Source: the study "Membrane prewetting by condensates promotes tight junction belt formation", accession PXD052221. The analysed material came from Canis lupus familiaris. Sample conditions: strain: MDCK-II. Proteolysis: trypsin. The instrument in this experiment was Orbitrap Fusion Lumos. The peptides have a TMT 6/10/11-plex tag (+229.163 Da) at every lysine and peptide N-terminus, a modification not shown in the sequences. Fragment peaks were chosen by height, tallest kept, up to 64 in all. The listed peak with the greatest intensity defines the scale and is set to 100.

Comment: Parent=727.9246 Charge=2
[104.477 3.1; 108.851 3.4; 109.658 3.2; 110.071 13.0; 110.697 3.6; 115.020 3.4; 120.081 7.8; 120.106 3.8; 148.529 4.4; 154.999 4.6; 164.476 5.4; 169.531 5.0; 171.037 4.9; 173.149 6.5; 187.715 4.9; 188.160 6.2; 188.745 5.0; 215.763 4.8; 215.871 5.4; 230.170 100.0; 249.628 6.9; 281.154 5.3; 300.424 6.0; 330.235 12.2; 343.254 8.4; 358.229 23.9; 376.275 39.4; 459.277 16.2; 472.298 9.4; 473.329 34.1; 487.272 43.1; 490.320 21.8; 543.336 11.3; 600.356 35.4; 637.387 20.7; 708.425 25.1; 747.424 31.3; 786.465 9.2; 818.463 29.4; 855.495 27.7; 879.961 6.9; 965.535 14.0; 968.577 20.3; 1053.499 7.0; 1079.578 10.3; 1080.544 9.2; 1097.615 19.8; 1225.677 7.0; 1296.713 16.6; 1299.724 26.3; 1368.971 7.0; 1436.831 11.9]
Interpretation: QELFAFNK
Posterior probability: 99%
Formula: C63[13C]8H109N13[15N]2O17; Calculated mass: 1453.8335 Da; Precursor mass error: +0.8 ppm; Share of listed intensity explained: 65%; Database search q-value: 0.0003; Protein: LLGL scribble cell polarity complex component 1 (LLGL1, A0A8C0PVY4); Measured neutral mass: 1453.835 Da; Residues the ladder does not order: none
Identified fragments: immonium F at 120.081; tag ion at 230.170; a1 at 330.235; b1 at 358.229; y1 at 376.275; a2 at 459.277; b2 at 487.272; y2 at 490.320; b3 at 600.356; y3 at 637.387; y4 at 708.425; b4 at 747.424; b5 at 818.463; y5 at 855.495; b6 at 965.535; y6 at 968.577; b7 at 1079.578; y7 at 1097.615